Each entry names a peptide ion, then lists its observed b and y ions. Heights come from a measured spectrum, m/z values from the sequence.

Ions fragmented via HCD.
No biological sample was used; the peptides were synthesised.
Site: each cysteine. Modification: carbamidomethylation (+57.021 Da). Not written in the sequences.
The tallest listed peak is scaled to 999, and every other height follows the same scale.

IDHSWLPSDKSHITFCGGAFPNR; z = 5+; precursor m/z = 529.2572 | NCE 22
```
* 175.119 [22] "y1"
* 193.611 [188] "y3++"
* 229.118 [6] "b2"
* 267.145 [114] "y4++"
* 289.162 [31] "y2"
* 366.177 [10] "b3"
* 376.690 [12] "b6++"
* 386.215 [999] "y3"
* 425.216 [17] "b7++"
* 468.732 [10] "b8++"
* 533.283 [151] "y4"
* 604.320 [33] "y5"
* 630.969 [50] "y17+++"
* 639.289 [26] "b5"
* 642.305 [42] "b16+++"
* 661.312 [70] "b17+++"
* 680.320 [433] "b18+++"
* 703.999 [362] "b19+++"
* 752.373 [82] "b6"
* 882.939 [8] "b15++"
* 936.457 [9] "b8"
* 1019.976 [76] "b18++"
* 1055.494 [22] "b19++"
```

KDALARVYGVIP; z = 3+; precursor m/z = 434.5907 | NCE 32
```
* 116.071 [999] "y1"
* 229.155 [25] "y2"
* 244.129 [31] "b2"
* 315.166 [9] "b3"
* 328.198 [14] "b6++"
* 377.732 [17] "b7++"
* 385.245 [7] "y4"
* 428.250 [8] "b4"
* 459.264 [17] "b8++"
* 487.775 [156] "b9++"
* 537.309 [144] "b10++"
* 593.851 [10] "b11++"
* 647.376 [4] "y6"
* 655.389 [12] "b6"
* 754.457 [11] "b7"
* 917.520 [36] "b8"
* 974.542 [88] "b9"
* 1073.610 [116] "b10"
```

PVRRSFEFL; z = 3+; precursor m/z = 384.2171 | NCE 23
```
* 132.102 [154] "y1"
* 279.170 [17] "y2"
* 298.685 [5] "b5++"
* 372.219 [24] "b6++"
* 436.741 [999] "b7++"
* 510.275 [839] "b8++"
* 527.296 [6] "y8++"
* 872.474 [6] "b7"
```

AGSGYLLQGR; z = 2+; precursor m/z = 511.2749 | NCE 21
```
* 129.066 [74] "b2"
* 175.119 [23] "y1"
* 216.098 [157] "b3"
* 232.140 [331] "y2"
* 273.119 [97] "b4"
* 293.687 [5] "y5++"
* 360.199 [537] "y3"
* 375.219 [47] "y6++"
* 403.730 [32] "y7++"
* 436.183 [325] "b5"
* 447.246 [375] "y8++"
* 473.283 [999] "y4"
* 475.756 [154] "y9++"
* 549.267 [281] "b6"
* 586.367 [989] "y5"
* 662.351 [166] "b7"
* 749.430 [307] "y6"
* 790.409 [115] "b8"
* 806.452 [311] "y7"
* 847.431 [10] "b9"
* 893.484 [117] "y8"
* 950.505 [41] "y9"
```

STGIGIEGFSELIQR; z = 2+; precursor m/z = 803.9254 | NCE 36
```
* 175.119 [229] "y1"
* 189.087 [107] "b2"
* 246.108 [264] "b3"
* 303.178 [140] "y2"
* 359.193 [41] "b4"
* 416.214 [66] "b5"
* 416.262 [102] "y3"
* 529.346 [195] "y4"
* 658.388 [89] "y5"
* 745.420 [271] "y6"
* 892.489 [188] "y7"
* 949.510 [886] "y8"
* 1078.553 [999] "y9"
* 1191.637 [226] "y10"
* 1248.658 [963] "y11"
* 1361.742 [25] "y12"
* 1418.764 [52] "y13"
```

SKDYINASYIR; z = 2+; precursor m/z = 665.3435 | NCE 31
```
* 175.119 [150] "y1"
* 216.134 [363] "b2"
* 288.203 [36] "y2"
* 331.161 [318] "b3"
* 361.179 [7] "b6++"
* 451.266 [50] "y3"
* 494.225 [152] "b4"
* 538.298 [180] "y4"
* 607.309 [100] "b5"
* 609.336 [190] "y5"
* 621.828 [94] "y10++"
* 721.352 [14] "b6"
* 723.378 [879] "y6"
* 792.389 [10] "b7"
* 836.462 [574] "y7"
* 999.526 [517] "y8"
* 1042.484 [10] "b9"
* 1114.553 [999] "y9"
```

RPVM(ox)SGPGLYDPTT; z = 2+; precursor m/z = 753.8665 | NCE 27
```
* 120.066 [13] "y1"
* 221.113 [95] "y2"
* 254.161 [24] "b2"
* 318.166 [999] "y3"
* 353.230 [38] "b3"
* 371.189 [9] "b7++"
* 399.700 [41] "b8++"
* 433.193 [210] "y4"
* 456.242 [108] "b9++"
* 500.265 [33] "b4"
* 537.774 [27] "b10++"
* 587.297 [28] "b5"
* 595.287 [107] "b11++"
* 596.256 [29] "y5"
* 643.814 [58] "b12++"
* 644.318 [90] "b6"
* 694.337 [88] "b13++"
* 709.340 [5] "y6"
* 741.371 [5] "b7"
* 798.393 [67] "b8"
* 863.415 [18] "y8"
* 911.477 [165] "b9"
* 920.436 [6] "y9"
* 1007.468 [4] "y10"
* 1074.540 [238] "b10"
* 1154.503 [3] "y11"
* 1189.567 [685] "b11"
* 1286.620 [3] "b12"
* 1387.667 [3] "b13"
```

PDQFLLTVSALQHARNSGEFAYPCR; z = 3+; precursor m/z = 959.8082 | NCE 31
```
* 175.119 [95] "y1"
* 213.087 [164] "b2"
* 341.146 [569] "b3"
* 432.202 [62] "y3"
* 488.214 [366] "b4"
* 601.298 [212] "b5"
* 714.382 [95] "b6"
* 782.857 [72] "y13++"
* 813.371 [64] "y6"
* 815.430 [35] "b7"
* 846.887 [56] "y14++"
* 903.429 [101] "y15++"
* 938.947 [146] "y16++"
* 982.463 [556] "y17++"
* 1031.997 [425] "y18++"
* 1082.521 [999] "y19++"
* 1139.063 [891] "y20++"
* 1195.605 [487] "y21++"
* 1269.140 [262] "y22++"
* 1333.169 [70] "y23++"
* 1390.682 [99] "y24++"
```

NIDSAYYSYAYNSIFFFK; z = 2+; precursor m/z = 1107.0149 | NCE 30
```
* 147.113 [230] "y1"
* 228.134 [999] "b2"
* 294.181 [522] "y2"
* 343.161 [426] "b3"
* 430.193 [205] "b4"
* 441.250 [448] "y3"
* 501.230 [291] "b5"
* 588.318 [901] "y4"
* 664.294 [374] "b6"
* 701.402 [165] "y5"
* 788.434 [284] "y6"
* 827.357 [89] "b7"
* 902.477 [340] "y7"
* 1065.540 [438] "y8"
* 1136.578 [459] "y9"
* 1299.641 [325] "y10"
* 1386.673 [618] "y11"
* 1549.736 [347] "y12"
* 1712.800 [72] "y13"
```

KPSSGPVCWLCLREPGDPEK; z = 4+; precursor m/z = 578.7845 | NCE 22
```
* 147.113 [22] "y1"
* 187.108 [11] "y3++"
* 226.155 [19] "b2"
* 277.650 [249] "b6++"
* 313.187 [211] "b3"
* 327.184 [87] "b7++"
* 373.208 [137] "y3"
* 400.219 [10] "b4"
* 400.861 [11] "y10+++"
* 407.200 [221] "b8++"
* 438.555 [65] "y11+++"
* 457.241 [242] "b5"
* 464.230 [26] "y8++"
* 500.239 [114] "b9++"
* 500.582 [117] "y12+++"
* 514.595 [9] "b13+++"
* 520.772 [44] "y9++"
* 553.925 [293] "y13+++"
* 556.781 [50] "b10++"
* 557.610 [20] "b14+++"
* 600.788 [470] "y10++"
* 619.299 [26] "y15+++"
* 636.797 [10] "b11++"
* 653.362 [411] "b7"
* 657.330 [592] "y11++"
* 696.328 [10] "y18+++"
* 728.679 [8] "y19+++"
* 750.369 [999] "y12++"
* 771.352 [8] "y7"
* 813.392 [129] "b8"
* 830.385 [497] "y13++"
* 835.911 [14] "b14++"
* 879.919 [31] "y14++"
* 999.472 [38] "b9"
* 1000.472 [21] "y17++"
```

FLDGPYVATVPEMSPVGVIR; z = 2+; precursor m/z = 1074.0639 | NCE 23
```
* 175.119 [20] "y1"
* 261.160 [9] "b2"
* 288.203 [24] "y2"
* 444.293 [19] "y4"
* 530.261 [3] "b5"
* 640.414 [53] "y6"
* 693.324 [43] "b6"
* 727.446 [48] "y7"
* 792.393 [208] "b7"
* 857.963 [27] "y16++"
* 858.487 [53] "y8"
* 863.430 [96] "b8"
* 886.474 [30] "y17++"
* 943.988 [19] "y18++"
* 964.477 [76] "b9"
* 987.529 [10] "y9"
* 1063.546 [332] "b10"
* 1084.582 [999] "y10"
* 1183.650 [85] "y11"
* 1284.698 [143] "y12"
* 1355.735 [218] "y13"
* 1420.682 [9] "b13"
* 1454.804 [23] "y14"
* 1507.714 [3] "b14"
```

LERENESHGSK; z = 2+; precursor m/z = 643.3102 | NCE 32
```
* 291.166 [834] "y3"
* 498.231 [330] "b8++"
* 515.257 [354] "y5"
* 522.247 [423] "y9++"
* 526.741 [993] "b9++"
* 570.257 [999] "b10++"
* 771.363 [458] "b6"
* 858.395 [573] "b7"
* 995.454 [976] "b8"
* 1052.476 [380] "b9"
```

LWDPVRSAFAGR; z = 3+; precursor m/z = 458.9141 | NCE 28
```
* 175.119 [9] "y1"
* 232.140 [2] "y2"
* 300.171 [70] "b2"
* 303.178 [6] "y3"
* 382.712 [4] "y7++"
* 415.198 [21] "b3"
* 432.246 [8] "y8++"
* 450.246 [14] "y4"
* 463.248 [2] "b8++"
* 480.772 [999] "y9++"
* 521.283 [5] "y5"
* 538.286 [707] "y10++"
* 608.315 [13] "y6"
* 631.325 [444] "y11++"
* 925.489 [1] "b8"
```

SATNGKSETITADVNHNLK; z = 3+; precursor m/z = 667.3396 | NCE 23
```
* 147.113 [187] "y1"
* 159.076 [232] "b2"
* 362.709 [323] "y6++"
* 506.265 [838] "y9++"
* 545.772 [650] "b11++"
* 625.342 [276] "y5"
* 638.804 [692] "b13++"
* 813.926 [335] "y15++"
* 839.437 [999] "y7"
* 870.947 [325] "y16++"
* 876.406 [936] "b9"
* 910.474 [655] "y8"
* 921.471 [627] "y17++"
* 927.453 [624] "b18++"
* 989.490 [763] "b10"
* 1011.522 [919] "y9"
```